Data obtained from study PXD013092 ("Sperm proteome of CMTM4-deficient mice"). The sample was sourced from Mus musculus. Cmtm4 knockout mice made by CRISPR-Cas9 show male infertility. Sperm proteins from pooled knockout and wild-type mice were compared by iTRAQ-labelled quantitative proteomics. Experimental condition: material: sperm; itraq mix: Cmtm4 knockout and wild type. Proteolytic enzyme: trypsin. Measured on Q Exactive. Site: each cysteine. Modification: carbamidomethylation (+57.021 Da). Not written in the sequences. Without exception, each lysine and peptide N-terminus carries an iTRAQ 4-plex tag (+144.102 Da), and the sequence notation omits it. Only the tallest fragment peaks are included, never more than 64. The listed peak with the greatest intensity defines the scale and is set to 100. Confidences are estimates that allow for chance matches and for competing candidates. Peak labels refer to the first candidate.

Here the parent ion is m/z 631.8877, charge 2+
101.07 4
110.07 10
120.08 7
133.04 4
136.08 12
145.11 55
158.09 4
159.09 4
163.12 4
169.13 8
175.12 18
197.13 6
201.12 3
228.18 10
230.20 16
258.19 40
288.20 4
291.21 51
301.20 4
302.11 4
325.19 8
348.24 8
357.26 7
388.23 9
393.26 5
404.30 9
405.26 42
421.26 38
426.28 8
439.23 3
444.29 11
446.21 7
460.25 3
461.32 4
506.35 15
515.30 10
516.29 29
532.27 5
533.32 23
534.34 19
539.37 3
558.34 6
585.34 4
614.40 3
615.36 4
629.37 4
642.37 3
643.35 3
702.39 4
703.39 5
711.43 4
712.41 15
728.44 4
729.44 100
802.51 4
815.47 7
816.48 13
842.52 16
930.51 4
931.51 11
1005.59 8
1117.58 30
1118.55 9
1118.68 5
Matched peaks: 729.44: y5 | 145.11: tag ion | 291.21: y1 | 405.26: y2 | 258.19: b1 | 421.26: b2 | 516.29: y3-NH3 | 533.32: y3 | 534.34: b3 | 230.20: a1 | 842.52: y6 | 506.35: a3 | 712.41: y5-NH3 | 136.08: Y immonium | 515.30: y3-H2O | 388.23: y2-NH3 | 325.19: int(PVQ) | 1005.59: y7 | 169.13: int(PV-CO) | 197.13: int(PV) | 393.26: a2 | 101.07: Q immonium | 615.36: y4-NH3 | 439.23: int(PVQN)
Peptide matches:
#1 LYLPVQNK, 0.99
Modified residues: only the fixed ones; Formula: C54[13C]6H99N13[15N]2O14; Monoisotopic mass: 1261.7638 Da; Share of listed intensity explained: 67%; Bond coverage: 6 of 7; Source protein: Cilia- and flagella-associated protein 20 (Cfap20, Q8BTU1); Residues: 183-190; Species: Mus musculus; Measured neutral mass: 1261.761 Da